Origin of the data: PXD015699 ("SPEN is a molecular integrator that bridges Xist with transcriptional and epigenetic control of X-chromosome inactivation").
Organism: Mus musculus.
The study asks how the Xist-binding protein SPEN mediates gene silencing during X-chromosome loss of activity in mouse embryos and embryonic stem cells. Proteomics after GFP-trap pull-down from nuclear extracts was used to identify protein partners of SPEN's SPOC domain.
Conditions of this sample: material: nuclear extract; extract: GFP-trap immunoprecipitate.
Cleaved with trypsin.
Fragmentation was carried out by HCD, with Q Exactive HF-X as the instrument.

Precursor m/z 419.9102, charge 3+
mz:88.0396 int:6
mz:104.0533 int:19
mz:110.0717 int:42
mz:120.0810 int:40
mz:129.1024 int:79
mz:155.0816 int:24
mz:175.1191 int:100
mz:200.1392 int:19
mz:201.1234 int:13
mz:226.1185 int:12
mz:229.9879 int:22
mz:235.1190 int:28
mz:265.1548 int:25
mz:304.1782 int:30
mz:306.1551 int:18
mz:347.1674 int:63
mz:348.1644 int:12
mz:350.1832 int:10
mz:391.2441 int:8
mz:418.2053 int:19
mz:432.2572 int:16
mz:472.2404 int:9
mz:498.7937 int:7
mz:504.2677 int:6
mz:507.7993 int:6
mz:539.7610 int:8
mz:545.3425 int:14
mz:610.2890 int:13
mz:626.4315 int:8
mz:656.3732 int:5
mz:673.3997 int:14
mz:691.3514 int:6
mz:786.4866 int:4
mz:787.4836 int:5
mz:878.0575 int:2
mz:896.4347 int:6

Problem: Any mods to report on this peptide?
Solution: The answer is no.

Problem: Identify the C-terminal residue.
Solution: Residue: arginine (R).

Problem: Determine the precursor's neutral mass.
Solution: (m/z − 1.00728) × 3 = 1256.709 Da.

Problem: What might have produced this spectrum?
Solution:
1) DKEVIQLKER, probability 95%

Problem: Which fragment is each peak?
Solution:
  88.0396 a1+
  175.1191 y1+
  226.1185 b2-H2O+
  432.2572 y3+
  472.2404 b4+
  498.7937 y8-H2O++
  507.7993 y8++
  545.3425 y4+
  656.3732 y5-NH3+
  673.3997 y5+
  786.4866 y6+

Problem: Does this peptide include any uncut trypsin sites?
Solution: Uncut after K2 and K8; total 2.

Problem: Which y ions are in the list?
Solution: y1, y3, y4, y5, y6 and y8.

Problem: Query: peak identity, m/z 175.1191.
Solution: m/z 175.1191 is assigned as y1+, that is, the last residue (R), charge 1+.